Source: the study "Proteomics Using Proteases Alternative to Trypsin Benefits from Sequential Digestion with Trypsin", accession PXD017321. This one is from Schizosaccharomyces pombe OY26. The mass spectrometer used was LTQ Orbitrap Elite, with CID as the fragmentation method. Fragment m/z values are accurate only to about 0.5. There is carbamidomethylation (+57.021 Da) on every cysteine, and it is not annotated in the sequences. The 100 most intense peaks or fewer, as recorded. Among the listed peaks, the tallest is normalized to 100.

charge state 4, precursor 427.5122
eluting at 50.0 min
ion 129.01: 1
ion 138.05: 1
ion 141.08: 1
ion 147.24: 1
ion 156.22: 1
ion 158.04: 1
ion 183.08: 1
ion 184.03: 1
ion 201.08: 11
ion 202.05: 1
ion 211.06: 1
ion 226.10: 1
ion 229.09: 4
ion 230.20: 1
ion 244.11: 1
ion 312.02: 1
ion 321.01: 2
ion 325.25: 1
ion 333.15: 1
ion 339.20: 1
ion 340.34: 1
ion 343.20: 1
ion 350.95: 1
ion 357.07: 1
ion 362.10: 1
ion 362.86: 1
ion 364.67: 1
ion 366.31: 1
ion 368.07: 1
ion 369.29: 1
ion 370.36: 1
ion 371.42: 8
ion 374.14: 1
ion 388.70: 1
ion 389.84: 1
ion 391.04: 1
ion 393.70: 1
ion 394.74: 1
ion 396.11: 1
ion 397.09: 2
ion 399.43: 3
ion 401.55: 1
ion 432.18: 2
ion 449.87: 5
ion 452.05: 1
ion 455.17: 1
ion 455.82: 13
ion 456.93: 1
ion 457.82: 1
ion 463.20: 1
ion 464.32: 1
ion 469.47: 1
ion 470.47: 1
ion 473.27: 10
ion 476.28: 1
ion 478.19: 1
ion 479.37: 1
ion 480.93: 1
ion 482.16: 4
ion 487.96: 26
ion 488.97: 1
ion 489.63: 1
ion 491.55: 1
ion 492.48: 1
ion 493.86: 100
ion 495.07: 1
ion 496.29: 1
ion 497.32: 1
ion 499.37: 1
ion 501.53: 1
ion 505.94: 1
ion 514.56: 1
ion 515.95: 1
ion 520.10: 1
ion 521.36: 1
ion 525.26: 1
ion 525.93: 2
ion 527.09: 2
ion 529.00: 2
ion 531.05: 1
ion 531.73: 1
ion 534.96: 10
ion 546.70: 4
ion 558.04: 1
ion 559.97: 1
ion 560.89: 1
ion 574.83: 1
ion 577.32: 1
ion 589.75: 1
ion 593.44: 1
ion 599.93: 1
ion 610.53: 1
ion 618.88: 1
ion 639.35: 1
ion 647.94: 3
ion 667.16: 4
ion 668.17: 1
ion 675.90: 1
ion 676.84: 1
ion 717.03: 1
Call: DLNAPKIQRPSVIKK (0.99)
Mods: none
Molecular formula: C76H135N23O21
Calculated mass: 1706.0203 Da
Cleavages seen: 3 of 14
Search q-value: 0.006
Source protein: tRNA-aminoacylation cofactor arc1 (SPAC30C2.04, Q9P6K7)
Protein positions: 201-215
Precursor neutral mass: 1706.020 Da
Assigned peaks:
493.86,y13^3
455.82,y12^3
201.08,a2
534.96,y9^2
229.09,b2